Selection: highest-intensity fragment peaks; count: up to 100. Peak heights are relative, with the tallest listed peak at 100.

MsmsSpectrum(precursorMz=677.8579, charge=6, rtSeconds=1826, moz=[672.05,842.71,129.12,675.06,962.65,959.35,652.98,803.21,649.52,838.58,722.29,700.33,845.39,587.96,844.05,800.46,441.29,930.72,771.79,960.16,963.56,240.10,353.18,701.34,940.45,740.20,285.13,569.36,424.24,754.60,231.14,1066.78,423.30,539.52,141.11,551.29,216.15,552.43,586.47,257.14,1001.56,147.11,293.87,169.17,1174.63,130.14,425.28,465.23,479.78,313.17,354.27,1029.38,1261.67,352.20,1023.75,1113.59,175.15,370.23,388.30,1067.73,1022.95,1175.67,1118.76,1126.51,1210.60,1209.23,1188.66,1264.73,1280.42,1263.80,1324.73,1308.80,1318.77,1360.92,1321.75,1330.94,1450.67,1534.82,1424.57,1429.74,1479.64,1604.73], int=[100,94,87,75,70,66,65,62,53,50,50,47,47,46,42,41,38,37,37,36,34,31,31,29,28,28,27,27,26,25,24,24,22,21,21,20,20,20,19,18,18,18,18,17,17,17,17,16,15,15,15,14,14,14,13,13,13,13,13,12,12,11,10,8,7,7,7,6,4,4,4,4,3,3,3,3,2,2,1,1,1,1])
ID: QQLAQQPANGAAPLKEDAVSKGPSAPFVSPHSSTRPPPAK, 99%
Precursor error: -1.1 ppm
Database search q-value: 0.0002
Neutral mass: 4061.104 Da
Order not fixed by the main ion series: Q6-E16, D17-G22, P23-S24, S32-A39
Annotated peaks:
m/z 129.12: y1-H2O or b2^2
m/z 147.11: y1
m/z 240.10: b2-NH3
m/z 257.14: b2
m/z 352.20: b3-H2O
m/z 353.18: b3-NH3
m/z 370.23: b3
m/z 423.30: b4-H2O
m/z 424.24: b4-NH3
m/z 441.29: b4
m/z 539.52: y10^2
m/z 551.29: b5-H2O
m/z 569.36: b5
m/z 587.96: y11^2
m/z 675.06: prec-H2O^6
m/z 754.60: y14^2
m/z 803.21: y15^2
m/z 838.58: y16^2
m/z 930.72: y18^2
m/z 940.45: y9
m/z 1066.78: y21^2 or y32^3
m/z 1174.63: y11
m/z 1175.67: y11 M+1
m/z 1209.23: y24^2
m/z 1261.67: y12
m/z 1264.73: y25-H2O^2
m/z 1360.92: y13
m/z 1604.73: y15

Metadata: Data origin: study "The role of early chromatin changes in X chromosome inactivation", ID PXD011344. Sample from Mus musculus. Sample conditions: strain: TX1072 female embryonic stem cell line or derived clone; material: embryonic stem cell nuclear extract; extract: anti-FLAG immunoprecipitation, on-bead digest. Enzyme used for proteolysis: trypsin. For these measurements the instrument was Orbitrap Fusion and fragmentation was done by HCD. The fragment scans are low resolution (about ±0.5 m/z).